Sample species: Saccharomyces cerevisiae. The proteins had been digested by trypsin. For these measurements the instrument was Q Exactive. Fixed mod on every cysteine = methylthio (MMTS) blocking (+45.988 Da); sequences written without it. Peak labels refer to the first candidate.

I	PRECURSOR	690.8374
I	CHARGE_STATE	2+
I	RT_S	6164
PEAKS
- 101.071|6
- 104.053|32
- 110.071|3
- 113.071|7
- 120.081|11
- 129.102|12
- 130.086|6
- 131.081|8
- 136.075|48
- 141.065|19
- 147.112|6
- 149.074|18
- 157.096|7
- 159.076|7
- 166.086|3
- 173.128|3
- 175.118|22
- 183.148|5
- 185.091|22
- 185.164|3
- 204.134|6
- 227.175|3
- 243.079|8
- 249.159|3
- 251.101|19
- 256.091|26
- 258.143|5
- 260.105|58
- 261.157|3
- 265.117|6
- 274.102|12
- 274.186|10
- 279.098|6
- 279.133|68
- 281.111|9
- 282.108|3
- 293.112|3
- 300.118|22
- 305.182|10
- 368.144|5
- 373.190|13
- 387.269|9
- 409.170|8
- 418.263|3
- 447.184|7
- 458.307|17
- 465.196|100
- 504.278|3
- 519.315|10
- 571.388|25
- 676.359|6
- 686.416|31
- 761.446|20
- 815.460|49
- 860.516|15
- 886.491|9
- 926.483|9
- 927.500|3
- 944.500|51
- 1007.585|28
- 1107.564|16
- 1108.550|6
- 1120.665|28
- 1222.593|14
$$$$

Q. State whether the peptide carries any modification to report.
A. None.

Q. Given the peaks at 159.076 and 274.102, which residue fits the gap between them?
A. The spacing comes out at 115.026. That corresponds to aspartate (D), residue mass 115.027.

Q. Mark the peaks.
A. 131.081 a2; 136.075 immonium Y; 141.065 b2-H2O; 159.076 b2; 175.118 y1; 256.091 b3-H2O; 274.102 b3; 274.186 y2; 387.269 y3; 458.307 y4; 571.388 y5; 686.416 y6; 815.460 y7; 926.483 y8-H2O; 944.500 y8; 1107.564 y9; 1222.593 y10

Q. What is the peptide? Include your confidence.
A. GTDYEEDLAIVR
Posterior probability: 99%

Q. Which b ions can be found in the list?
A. b2 and b3.

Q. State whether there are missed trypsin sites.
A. None.

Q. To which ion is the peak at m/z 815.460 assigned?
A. m/z 815.460 is due to y7, that is, the last 7 residues (EDLAIVR), charge 1+.